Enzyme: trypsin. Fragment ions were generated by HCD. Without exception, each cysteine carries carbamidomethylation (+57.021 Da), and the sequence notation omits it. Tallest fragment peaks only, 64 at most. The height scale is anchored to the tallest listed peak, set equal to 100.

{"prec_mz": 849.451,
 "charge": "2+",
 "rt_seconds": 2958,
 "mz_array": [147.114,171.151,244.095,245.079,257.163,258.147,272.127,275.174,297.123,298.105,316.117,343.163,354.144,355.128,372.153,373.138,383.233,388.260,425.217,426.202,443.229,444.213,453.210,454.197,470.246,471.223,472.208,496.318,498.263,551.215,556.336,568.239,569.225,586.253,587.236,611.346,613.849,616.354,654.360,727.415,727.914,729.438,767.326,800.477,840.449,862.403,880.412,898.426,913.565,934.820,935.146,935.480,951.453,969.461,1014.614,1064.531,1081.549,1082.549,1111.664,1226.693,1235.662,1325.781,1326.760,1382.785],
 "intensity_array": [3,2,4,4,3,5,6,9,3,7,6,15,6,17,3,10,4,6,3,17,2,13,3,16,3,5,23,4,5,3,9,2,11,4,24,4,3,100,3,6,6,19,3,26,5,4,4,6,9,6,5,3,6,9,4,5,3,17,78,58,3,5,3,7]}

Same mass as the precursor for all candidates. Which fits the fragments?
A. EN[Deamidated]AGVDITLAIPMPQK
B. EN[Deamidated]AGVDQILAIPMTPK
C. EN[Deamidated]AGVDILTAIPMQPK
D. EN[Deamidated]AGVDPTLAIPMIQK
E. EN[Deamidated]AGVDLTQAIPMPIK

Best fit: D
The counts of b and y ions that match are 13 for A, 12 for B, 12 for C, 22 for D and 12 for E.

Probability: 99%
Peaks accounted for: {"y1": 147.11, "N[Deamidated]AG internal": 244.10, "b2": 245.08, "y2-H2O": 257.16, "y2-NH3": 258.15, "GVD internal": 272.13, "y2": 275.17, "b3-H2O": 298.11, "b3": 316.12, "N[Deamidated]AGV internal": 343.16, "b4-H2O": 355.13, "b4": 373.14, "PTLA internal": 383.23, "y3": 388.26, "a5": 444.21, "b5-H2O": 454.20, "PMIQ internal": 470.25, "b5": 472.21, "PTLAI internal": 496.32, "y10^2": 556.34, "b6-H2O": 569.23, "b6": 587.24, "y11^2": 613.85, "y5": 616.35, "y14^2": 727.42, "y14^2 M+1": 727.91, "y6": 729.44, "b8-H2O": 767.33, "y7": 800.48, "parent-H2O^2": 840.45, "b9-H2O": 880.41, "b9": 898.43, "y8": 913.57, "b10-H2O": 951.45, "b10": 969.46, "y9": 1014.61, "b11-H2O": 1064.53, "b11": 1082.55, "y10": 1111.66, "y11": 1226.69, "y13": 1382.79}